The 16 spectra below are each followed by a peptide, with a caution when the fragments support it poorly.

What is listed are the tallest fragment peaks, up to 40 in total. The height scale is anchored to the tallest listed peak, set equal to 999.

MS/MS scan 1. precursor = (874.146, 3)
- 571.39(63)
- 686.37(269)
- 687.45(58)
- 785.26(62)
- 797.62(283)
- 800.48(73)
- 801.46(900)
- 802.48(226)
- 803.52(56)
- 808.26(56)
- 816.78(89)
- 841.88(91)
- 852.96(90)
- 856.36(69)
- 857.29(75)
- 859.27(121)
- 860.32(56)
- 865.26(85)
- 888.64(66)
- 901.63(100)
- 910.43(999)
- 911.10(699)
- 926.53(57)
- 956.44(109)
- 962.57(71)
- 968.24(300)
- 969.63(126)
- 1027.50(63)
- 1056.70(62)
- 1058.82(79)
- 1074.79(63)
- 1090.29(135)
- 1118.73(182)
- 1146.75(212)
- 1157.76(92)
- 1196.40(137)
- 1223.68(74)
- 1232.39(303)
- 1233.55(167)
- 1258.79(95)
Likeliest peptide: [TMT6plex]-VLEDDPEATYTTSGGK[TMT6plex]IPIR, probability 99%
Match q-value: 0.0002
Protein's organism: Homo sapiens
Order taken from the database: P6-E7, A8-Y10, G14-I17, P18-I19
Labelled peaks:
- 571.39: b3
- 686.37: b4
- 687.45: b4 13C
- 797.62: y13 2+
- 801.46: b5
- 802.48: b5 13C
- 852.96: y14-H2O 2+
- 901.63: y15-H2O 2+
- 910.43: y15 2+
- 968.24: y16 2+
- 969.63: y7
- 1027.50: b7
- 1056.70: y8
- 1090.29: y18 2+
- 1118.73: b17 2+
- 1146.75: y19 2+
- 1157.76: y9
- 1223.68: b19 2+
- 1258.79: y10

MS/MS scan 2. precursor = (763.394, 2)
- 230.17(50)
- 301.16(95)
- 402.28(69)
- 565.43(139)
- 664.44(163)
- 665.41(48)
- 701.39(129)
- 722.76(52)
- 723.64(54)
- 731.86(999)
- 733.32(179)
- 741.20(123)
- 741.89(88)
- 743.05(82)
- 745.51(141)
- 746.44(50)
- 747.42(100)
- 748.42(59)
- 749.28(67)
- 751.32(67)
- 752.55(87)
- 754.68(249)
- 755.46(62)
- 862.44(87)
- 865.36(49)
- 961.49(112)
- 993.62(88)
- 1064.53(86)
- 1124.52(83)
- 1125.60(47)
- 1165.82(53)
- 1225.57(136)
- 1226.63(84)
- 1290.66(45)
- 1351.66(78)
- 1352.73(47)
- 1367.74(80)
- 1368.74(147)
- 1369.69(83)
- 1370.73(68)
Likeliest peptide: [TMT6plex]-ATYVNSQATGER, probability 99%
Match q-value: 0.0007
Protein's organism: Homo sapiens
Order taken from the database: N5-S6, T9-E11
Labelled peaks:
- 301.16: b1
- 402.28: b2
- 565.43: b3
- 664.44: b4
- 665.41: b4 13C
- 754.68: precursor-H2O 2+
- 862.44: y8
- 865.36: b6
- 961.49: y9
- 993.62: b7
- 1064.53: b8
- 1124.52: y10
- 1125.60: y10 13C
- 1225.57: y11
- 1226.63: y11 13C
- 1351.66: b11
- 1352.73: b11 13C

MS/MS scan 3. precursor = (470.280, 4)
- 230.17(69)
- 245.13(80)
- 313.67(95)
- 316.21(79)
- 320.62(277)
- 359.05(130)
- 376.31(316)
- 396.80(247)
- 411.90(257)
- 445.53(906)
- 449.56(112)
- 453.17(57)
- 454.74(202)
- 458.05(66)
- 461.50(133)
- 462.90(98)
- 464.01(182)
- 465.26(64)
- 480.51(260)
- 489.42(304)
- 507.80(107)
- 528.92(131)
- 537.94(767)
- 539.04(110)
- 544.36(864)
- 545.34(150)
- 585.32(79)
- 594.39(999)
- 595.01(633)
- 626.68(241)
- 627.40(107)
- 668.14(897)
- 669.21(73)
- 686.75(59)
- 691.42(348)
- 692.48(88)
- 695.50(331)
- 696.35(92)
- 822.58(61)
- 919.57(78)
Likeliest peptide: [TMT6plex]-SQVFIDHPVHLK[TMT6plex], probability 99%
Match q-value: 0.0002
Protein's organism: Homo sapiens
Order taken from the database: S1-V3, P8-V9
Labelled peaks:
- 245.13: y2 2+
- 313.67: y3 2+
- 320.62: y6 3+
- 359.05: y7 3+
- 376.31: y1
- 396.80: y8 3+
- 411.90: y5 2+
- 464.01: b10 3+
- 480.51: y6 2+
- 489.42: y2
- 528.92: b7 2+ or y7-H2O 2+
- 537.94: y7 2+
- 544.36: b3
- 545.34: b3 13C
- 585.32: y8-H2O 2+
- 594.39: y8 2+
- 668.14: y9 2+
- 691.42: b4
- 692.48: b4 13C
- 695.50: b10 2+
- 822.58: y5
- 919.57: b6

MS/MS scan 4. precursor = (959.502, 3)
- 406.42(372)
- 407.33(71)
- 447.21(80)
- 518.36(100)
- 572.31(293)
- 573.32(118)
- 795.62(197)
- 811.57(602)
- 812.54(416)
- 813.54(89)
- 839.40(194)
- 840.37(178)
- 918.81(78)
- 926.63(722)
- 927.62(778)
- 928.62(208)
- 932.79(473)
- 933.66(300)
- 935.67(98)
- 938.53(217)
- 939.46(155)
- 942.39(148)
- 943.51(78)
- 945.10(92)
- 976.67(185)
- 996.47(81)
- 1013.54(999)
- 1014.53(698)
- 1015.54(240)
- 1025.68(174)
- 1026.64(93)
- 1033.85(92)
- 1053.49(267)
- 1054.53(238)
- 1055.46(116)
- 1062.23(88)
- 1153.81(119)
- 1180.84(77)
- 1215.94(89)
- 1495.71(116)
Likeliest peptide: [TMT6plex]-AEAAPESQPPASEDLEVDPPVAAK[TMT6plex], probability 90%
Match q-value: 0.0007
Protein's organism: Homo sapiens
Order taken from the database: A1-A4, P5-Q8, P9-E16, P19-V21, A23-K24
Labelled peaks:
- 406.42: y6 2+
- 447.21: y2
- 518.36: y3
- 572.31: b4
- 573.32: b4 13C
- 811.57: y6
- 926.63: y7
- 932.79: y16 2+
- 996.47: y17 2+ or b8-NH3
- 1013.54: b8
- 1014.53: b8 13C
- 1025.68: y8
- 1026.64: y8 13C
- 1033.85: b18 2+
- 1215.94: b22 2+ or y22-NH3 2+

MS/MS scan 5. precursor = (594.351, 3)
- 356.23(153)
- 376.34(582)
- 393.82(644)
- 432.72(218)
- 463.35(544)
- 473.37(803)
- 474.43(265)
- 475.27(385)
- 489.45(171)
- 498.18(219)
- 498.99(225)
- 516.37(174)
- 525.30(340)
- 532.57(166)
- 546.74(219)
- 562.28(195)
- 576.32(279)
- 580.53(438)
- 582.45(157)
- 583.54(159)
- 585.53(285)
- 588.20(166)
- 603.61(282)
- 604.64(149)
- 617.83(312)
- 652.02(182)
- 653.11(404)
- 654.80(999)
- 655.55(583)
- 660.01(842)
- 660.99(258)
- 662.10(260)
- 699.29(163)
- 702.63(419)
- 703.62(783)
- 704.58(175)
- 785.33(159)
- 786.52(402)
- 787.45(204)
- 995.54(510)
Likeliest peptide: [TMT6plex]-NC[Carbamidomethyl]PPSPLPLISK[TMT6plex], probability 90%
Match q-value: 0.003
Protein's organism: Homo sapiens
Order taken from the database: N1-S5, P6-L7
Labelled peaks:
- 376.34: y1
- 393.82: y5 2+
- 432.72: b6-H2O 2+
- 463.35: y2
- 489.45: b7-H2O 2+
- 498.18: b7 2+
- 498.99: y7 2+
- 546.74: b8 2+
- 576.32: y3
- 603.61: b9 2+
- 660.01: b10 2+
- 703.62: b11 2+
- 785.33: b5
- 786.52: y5
- 787.45: y5 13C
- 995.54: b7

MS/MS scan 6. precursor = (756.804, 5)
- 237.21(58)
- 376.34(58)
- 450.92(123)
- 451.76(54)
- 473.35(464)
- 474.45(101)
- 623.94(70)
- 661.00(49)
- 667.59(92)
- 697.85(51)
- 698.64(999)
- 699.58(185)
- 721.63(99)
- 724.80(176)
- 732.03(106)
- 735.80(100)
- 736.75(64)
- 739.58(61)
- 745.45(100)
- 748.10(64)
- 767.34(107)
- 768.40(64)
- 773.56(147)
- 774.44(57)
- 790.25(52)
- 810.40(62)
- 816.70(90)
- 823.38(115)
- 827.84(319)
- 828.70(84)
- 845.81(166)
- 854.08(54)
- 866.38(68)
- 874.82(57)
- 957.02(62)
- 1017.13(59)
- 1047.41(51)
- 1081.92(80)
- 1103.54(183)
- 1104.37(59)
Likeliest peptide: [TMT6plex]-SILK[TMT6plex]PSTPIPPQEGEEVGESSEEQDNAPK[TMT6plex], probability 90%
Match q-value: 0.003
Protein's organism: Homo sapiens
Order taken from the database: S1-K4, P5-I9, P10-E15, V17-G18, S21-Q24, D25-A27
Labelled peaks:
- 237.21: y2 2+
- 376.34: y1
- 450.92: b4 2+
- 473.35: y2
- 474.45: y2 13C
- 623.94: y9 2+
- 667.59: y10 2+
- 698.64: b9 2+
- 732.03: y11 2+
- 773.56: y5
- 774.44: y5 13C
- 1017.13: b15 2+
- 1081.92: b16 2+

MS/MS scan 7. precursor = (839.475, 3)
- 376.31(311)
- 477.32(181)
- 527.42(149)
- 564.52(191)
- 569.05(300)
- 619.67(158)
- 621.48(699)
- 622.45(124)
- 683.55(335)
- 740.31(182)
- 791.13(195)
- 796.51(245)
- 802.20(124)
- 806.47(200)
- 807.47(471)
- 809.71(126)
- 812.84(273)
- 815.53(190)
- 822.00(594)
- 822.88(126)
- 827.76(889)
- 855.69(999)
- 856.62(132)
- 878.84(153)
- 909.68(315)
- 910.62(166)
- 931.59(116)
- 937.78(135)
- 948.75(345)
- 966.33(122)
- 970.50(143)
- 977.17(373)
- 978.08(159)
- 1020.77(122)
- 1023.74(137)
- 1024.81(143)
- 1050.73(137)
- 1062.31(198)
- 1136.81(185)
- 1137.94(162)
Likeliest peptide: [TMT6plex]-AIIGVLLNLTNDNEWGSTK[TMT6plex], probability 99%
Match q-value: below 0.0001
Protein's organism: Homo sapiens
Order taken from the database: A1-I3, G4-V5, N11-D12
Labelled peaks:
- 376.31: y1
- 477.32: y2
- 527.42: b3
- 564.52: y3
- 569.05: b9 2+
- 619.67: b10 2+
- 621.48: y4
- 622.45: y4 13C
- 683.55: b5
- 791.13: b13 2+
- 796.51: b6
- 807.47: y5
- 855.69: b14 2+
- 909.68: b7
- 910.62: b7 13C
- 948.75: b15 2+
- 977.17: b16 2+
- 1020.77: b17 2+
- 1023.74: b8
- 1050.73: y7
- 1062.31: b18-H2O 2+
- 1136.81: b9
- 1137.94: b9 13C

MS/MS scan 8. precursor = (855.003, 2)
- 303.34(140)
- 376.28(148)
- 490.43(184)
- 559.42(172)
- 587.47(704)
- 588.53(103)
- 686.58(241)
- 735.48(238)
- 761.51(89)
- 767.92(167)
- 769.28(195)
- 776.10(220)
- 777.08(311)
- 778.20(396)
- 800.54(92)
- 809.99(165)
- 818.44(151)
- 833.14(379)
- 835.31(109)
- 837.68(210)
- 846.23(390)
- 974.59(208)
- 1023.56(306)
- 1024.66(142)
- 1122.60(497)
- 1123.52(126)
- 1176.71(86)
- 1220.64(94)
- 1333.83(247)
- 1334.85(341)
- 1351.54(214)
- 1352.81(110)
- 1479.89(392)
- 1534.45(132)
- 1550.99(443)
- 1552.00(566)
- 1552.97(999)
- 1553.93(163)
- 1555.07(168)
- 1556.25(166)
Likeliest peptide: [TMT6plex]-K[TMT6plex]VC[Carbamidomethyl]QGTSNK[TMT6plex], probability 99%
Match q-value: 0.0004
Protein's organism: Homo sapiens
Order taken from the database: C3-Q4, G5-S7
Labelled peaks:
- 376.28: y1
- 490.43: y2
- 559.42: a1 or y3-H2O
- 587.47: b1
- 588.53: b1 13C
- 686.58: b2
- 735.48: y5
- 818.44: a3
- 846.23: precursor-H2O 2+
- 974.59: b4
- 1023.56: y7
- 1024.66: y7 13C
- 1122.60: y8
- 1123.52: y8 13C
- 1333.83: b8

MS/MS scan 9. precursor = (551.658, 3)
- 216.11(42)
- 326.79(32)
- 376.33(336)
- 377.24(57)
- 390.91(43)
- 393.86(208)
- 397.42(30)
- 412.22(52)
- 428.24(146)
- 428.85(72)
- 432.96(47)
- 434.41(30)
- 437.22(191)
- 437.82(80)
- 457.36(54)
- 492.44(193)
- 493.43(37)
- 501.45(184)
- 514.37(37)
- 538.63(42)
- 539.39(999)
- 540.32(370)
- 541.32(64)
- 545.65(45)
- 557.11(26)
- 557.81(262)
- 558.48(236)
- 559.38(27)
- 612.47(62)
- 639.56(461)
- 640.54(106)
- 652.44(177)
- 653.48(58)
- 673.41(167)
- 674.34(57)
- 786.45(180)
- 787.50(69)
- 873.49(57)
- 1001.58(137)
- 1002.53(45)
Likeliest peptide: [TMT6plex]-QVSELSQLYK[TMT6plex], probability 99%
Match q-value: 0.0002
Protein's organism: Homo sapiens
Order taken from the database: Q1-V2, S3-E4
Labelled peaks:
- 326.79: y3 2+
- 376.33: y1
- 377.24: y1 13C
- 390.91: y4 2+
- 393.86: b5 2+
- 428.24: b6-H2O 2+
- 434.41: y5 2+
- 437.22: b6 2+
- 457.36: b2
- 492.44: b7-H2O 2+
- 501.45: b7 2+
- 539.39: y2
- 540.32: y2 13C
- 557.81: b8 2+
- 639.56: b9 2+
- 652.44: y3
- 653.48: y3 13C
- 673.41: b4
- 674.34: b4 13C
- 786.45: b5
- 787.50: b5 13C
- 873.49: b6
- 1001.58: b7
- 1002.53: b7 13C

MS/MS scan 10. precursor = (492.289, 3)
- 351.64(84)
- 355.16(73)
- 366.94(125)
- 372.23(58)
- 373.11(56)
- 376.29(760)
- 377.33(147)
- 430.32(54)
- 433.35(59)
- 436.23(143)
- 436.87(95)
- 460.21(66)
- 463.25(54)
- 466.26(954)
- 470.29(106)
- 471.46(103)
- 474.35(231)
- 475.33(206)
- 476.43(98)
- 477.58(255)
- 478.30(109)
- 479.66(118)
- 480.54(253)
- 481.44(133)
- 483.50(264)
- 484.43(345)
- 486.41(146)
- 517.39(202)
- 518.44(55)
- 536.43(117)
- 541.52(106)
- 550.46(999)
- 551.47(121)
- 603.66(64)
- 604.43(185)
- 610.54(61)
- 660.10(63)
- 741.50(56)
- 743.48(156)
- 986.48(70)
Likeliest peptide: [TMT6plex]-SLSPEQDIK[TMT6plex], probability 99%
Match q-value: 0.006
Protein's organism: Homo sapiens
Order taken from the database: S1-L2, P4-E5
Labelled peaks:
- 366.94: y4 2+
- 372.23: b5 2+
- 376.29: y1
- 377.33: y1 13C
- 430.32: b2
- 436.23: b6 2+
- 479.66: y6 2+
- 486.41: precursor-H2O 3+
- 517.39: b3
- 518.44: b3 13C
- 541.52: b8-H2O 2+
- 550.46: b8 2+
- 604.43: y3
- 743.48: b5
- 986.48: b7

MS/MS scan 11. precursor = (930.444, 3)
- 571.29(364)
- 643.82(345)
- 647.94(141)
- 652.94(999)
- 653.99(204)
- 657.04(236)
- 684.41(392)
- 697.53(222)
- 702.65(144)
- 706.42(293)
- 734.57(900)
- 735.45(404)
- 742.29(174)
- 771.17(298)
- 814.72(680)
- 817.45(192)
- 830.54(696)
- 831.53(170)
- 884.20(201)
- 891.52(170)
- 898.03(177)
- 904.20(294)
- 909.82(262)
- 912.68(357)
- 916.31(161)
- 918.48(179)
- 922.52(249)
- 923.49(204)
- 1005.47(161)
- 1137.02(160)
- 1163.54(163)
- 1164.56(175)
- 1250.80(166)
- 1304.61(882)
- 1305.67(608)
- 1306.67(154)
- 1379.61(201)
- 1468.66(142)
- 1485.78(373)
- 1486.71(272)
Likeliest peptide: [TMT6plex]-LTYVSEPESSYPTTATDDALEDR, probability 60%
Labelled peaks:
- 652.94: y12 2+
- 706.42: b4
- 734.57: y13 2+
- 884.20: b14-H2O 2+
- 922.52: b6
- 1005.47: y9
- 1164.56: y21-H2O 2+
- 1250.80: b21 2+
- 1304.61: y12
- 1305.67: y12 13C
- 1485.78: b11
- 1486.71: b11 13C

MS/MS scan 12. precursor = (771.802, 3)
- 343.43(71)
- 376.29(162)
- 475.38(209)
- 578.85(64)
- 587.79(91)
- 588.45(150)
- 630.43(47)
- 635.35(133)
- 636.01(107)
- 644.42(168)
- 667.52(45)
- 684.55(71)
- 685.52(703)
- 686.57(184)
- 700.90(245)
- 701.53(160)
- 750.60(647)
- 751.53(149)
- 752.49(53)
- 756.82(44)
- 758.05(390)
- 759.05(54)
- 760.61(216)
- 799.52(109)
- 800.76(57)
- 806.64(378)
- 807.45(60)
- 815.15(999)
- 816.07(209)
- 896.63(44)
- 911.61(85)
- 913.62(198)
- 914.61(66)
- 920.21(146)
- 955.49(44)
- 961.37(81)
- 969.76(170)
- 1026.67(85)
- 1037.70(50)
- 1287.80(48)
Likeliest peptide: [TMT6plex]-RESVLTATSILNNPIVK[TMT6plex], probability 99%
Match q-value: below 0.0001
Protein's organism: Homo sapiens
Order taken from the database: R1-V4, T6-S9
Labelled peaks:
- 343.43: y4 2+
- 376.29: y1
- 475.38: y2
- 578.85: b9-H2O 2+
- 587.79: b9 2+
- 588.45: y3
- 635.35: b10-H2O 2+
- 644.42: b10 2+
- 667.52: y4-H2O
- 684.55: b4-NH3
- 685.52: y4
- 686.57: y4 13C
- 700.90: b11 2+
- 701.53: b4
- 750.60: y12 2+
- 758.05: b12 2+
- 799.52: y5
- 815.15: b13 2+
- 896.63: y6-NH3
- 913.62: y6
- 914.61: y6 13C
- 920.21: b15 2+
- 955.49: y16-H2O 2+
- 969.76: b16 2+
- 1026.67: y7
- 1287.80: b10

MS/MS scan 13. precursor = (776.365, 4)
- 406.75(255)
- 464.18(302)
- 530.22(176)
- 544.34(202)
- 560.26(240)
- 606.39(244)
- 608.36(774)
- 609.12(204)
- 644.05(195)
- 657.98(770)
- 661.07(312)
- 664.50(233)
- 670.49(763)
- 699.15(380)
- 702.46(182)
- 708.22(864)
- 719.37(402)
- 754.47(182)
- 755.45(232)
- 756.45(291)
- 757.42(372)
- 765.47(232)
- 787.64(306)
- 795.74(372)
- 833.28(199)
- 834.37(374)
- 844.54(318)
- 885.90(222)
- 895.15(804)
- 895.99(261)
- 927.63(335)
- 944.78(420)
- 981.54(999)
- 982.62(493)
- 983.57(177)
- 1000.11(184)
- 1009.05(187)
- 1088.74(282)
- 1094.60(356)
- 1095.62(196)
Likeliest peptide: [TMT6plex]-SNEHDDC[Carbamidomethyl]QVTNPSTGHLFDLSSLSGR, probability 99%
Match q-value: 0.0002
Protein's organism: Homo sapiens
Order taken from the database: S1-E3, H4-D5, P12-H16, S21-R26
Labelled peaks:
- 406.75: b5 2+
- 464.18: y13 3+ or b6 2+
- 544.34: b7 2+
- 560.26: b3
- 606.39: y6
- 608.36: b8 2+
- 657.98: b9 2+
- 670.49: b16 3+
- 708.22: b17 3+ or b10 2+
- 719.37: y7
- 757.42: b18 3+
- 765.47: b11 2+
- 787.64: y15 2+
- 795.74: b19 3+
- 833.28: b20 3+
- 834.37: y8
- 844.54: y16 2+
- 895.15: y17 2+
- 927.63: b15-H2O 2+ or b6
- 944.78: y18 2+
- 981.54: y9
- 982.62: y9 13C
- 1088.74: y20 2+
- 1094.60: y10
- 1095.62: y10 13C

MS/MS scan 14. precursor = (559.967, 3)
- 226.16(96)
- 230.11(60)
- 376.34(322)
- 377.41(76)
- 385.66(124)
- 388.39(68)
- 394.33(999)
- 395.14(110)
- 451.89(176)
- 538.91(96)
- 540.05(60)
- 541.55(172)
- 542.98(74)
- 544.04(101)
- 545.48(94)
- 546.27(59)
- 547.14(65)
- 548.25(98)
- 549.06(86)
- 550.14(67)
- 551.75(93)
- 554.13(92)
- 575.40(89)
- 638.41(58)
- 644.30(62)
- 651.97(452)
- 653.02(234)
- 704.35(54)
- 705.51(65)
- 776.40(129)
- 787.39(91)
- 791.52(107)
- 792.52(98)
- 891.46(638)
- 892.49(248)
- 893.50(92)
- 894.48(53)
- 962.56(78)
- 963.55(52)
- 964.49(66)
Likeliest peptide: [TMT6plex]-MLC[Carbamidomethyl]AADPQWK[TMT6plex], probability 90%
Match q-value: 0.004
Protein's organism: Homo sapiens
Order taken from the database: M1-A4, P7-W9
Labelled peaks:
- 376.34: y1
- 377.41: y1 13C
- 394.33: y4 2+
- 451.89: y5 2+
- 545.48: y2-NH3
- 554.13: precursor-H2O 3+
- 651.97: b9 2+
- 705.51: b4
- 776.40: b5
- 787.39: y4
- 891.46: b6
- 892.49: b6 13C

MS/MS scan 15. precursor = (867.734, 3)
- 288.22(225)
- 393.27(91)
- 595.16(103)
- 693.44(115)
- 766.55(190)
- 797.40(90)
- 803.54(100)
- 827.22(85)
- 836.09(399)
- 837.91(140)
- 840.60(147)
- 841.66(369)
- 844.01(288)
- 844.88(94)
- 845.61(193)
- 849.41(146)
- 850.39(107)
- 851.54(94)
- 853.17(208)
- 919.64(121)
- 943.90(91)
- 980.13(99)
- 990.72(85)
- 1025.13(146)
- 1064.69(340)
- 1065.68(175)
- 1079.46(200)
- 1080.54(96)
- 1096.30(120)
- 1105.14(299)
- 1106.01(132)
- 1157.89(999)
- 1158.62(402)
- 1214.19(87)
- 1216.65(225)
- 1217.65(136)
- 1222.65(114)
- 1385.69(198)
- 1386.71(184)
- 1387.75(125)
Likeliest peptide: [TMT6plex]-YPVC[Carbamidomethyl]VAC[Carbamidomethyl]HPC[Carbamidomethyl]FQTYDADLR, probability 90%
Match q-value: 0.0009
Protein's organism: Homo sapiens
Order taken from the database: P2-A6, P9-D15, A16-D17
Labelled peaks:
- 288.22: y2
- 393.27: b1
- 693.44: y11 2+
- 841.66: y13 2+
- 919.64: b6
- 1064.69: b15 2+
- 1079.46: b7
- 1080.54: b7 13C
- 1105.14: y18 2+
- 1157.89: b17 2+
- 1214.19: b18 2+
- 1216.65: b8
- 1217.65: b8 13C
- 1385.69: y11
- 1386.71: y11 13C

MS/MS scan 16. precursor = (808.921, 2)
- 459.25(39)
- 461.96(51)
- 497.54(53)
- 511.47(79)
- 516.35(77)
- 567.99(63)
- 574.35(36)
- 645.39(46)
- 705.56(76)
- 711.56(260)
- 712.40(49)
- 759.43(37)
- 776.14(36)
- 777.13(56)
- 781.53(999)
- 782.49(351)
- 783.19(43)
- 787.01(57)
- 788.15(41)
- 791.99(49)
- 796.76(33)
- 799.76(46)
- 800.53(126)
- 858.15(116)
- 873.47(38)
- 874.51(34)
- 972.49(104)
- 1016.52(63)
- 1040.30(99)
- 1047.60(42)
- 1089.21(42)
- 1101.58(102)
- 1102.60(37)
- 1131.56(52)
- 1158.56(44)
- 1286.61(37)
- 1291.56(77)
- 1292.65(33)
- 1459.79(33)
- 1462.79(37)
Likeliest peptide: [TMT6plex]-TQWNNVENLNR, probability 99%
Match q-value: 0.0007
Protein's organism: Homo sapiens
Order taken from the database: W3-N4, V6-E7, N8-R11
Labelled peaks:
- 459.25: b2
- 516.35: y4
- 759.43: b4
- 873.47: b5
- 972.49: y8 or b6
- 1101.58: b7
- 1102.60: b7 13C
- 1158.56: y9
- 1286.61: y10

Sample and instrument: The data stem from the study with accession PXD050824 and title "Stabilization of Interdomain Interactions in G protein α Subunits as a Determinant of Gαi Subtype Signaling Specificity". The sample was sourced from Homo sapiens. Protein cleavage by trypsin. The fragmentation method was CID, and the measurements were made on Orbitrap Fusion. The fragment scans are low resolution (about ±0.5 m/z).